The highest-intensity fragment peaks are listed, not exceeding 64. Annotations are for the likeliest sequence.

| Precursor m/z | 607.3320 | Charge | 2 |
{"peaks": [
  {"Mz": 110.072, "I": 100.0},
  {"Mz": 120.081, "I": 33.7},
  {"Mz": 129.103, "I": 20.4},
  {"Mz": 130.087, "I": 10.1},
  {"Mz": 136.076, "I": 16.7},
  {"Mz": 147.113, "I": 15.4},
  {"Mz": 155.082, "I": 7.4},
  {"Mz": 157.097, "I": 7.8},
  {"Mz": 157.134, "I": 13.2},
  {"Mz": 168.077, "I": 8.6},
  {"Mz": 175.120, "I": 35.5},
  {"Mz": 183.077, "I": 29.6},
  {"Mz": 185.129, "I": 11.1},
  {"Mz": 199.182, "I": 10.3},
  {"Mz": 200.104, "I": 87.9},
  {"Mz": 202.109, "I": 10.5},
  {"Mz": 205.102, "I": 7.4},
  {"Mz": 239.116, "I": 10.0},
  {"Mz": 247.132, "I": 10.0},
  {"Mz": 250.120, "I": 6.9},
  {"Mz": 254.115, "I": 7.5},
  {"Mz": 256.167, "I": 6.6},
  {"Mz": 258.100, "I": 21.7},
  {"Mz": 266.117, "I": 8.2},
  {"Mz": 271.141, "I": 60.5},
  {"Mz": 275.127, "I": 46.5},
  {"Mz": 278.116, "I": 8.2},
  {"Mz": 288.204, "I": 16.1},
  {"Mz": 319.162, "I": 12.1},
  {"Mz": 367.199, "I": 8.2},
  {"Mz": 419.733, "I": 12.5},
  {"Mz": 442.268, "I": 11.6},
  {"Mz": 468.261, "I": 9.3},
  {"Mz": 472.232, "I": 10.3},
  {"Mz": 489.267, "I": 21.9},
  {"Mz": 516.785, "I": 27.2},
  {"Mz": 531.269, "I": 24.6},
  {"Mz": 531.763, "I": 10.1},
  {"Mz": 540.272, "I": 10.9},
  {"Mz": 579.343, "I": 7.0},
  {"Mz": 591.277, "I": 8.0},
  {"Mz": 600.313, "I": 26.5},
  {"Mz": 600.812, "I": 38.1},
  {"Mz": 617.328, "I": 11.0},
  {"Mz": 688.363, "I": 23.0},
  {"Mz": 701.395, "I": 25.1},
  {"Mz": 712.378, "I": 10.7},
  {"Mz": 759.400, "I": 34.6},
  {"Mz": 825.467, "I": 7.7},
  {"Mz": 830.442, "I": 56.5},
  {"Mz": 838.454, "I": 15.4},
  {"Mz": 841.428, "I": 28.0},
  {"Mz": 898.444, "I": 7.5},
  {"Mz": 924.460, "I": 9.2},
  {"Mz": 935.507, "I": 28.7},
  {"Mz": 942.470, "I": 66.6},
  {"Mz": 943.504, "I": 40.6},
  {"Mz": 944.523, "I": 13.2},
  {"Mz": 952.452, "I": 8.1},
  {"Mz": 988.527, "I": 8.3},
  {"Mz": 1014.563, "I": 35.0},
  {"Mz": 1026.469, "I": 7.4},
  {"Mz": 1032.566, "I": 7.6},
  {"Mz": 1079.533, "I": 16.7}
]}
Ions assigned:
m/z 147.11: y1
m/z 319.16: y3
m/z 489.27: y5
m/z 617.33: y6
m/z 688.36: y7
m/z 759.40: y8
m/z 830.44: y9
m/z 1014.56: y11
m/z 200.10: b2
m/z 271.14: b3
m/z 129.10: y1-H2O
m/z 130.09: y1-NH3
m/z 183.08: b2-NH3
m/z 254.12: b3-NH3
m/z 367.20: b4-NH3
m/z 256.17: internal ALA
Candidate sequences:
- AQALAAAQGLGDK, probability 99%
Chemical formula: C51H88N16O18; Calculated mass: 1212.6463 Da; Matched intensity: 33%; Cleavages seen: 9 of 12; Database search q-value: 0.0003; Precursor neutral mass: 1212.649 Da

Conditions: Digestion was done with trypsin. The fragments were produced by HCD.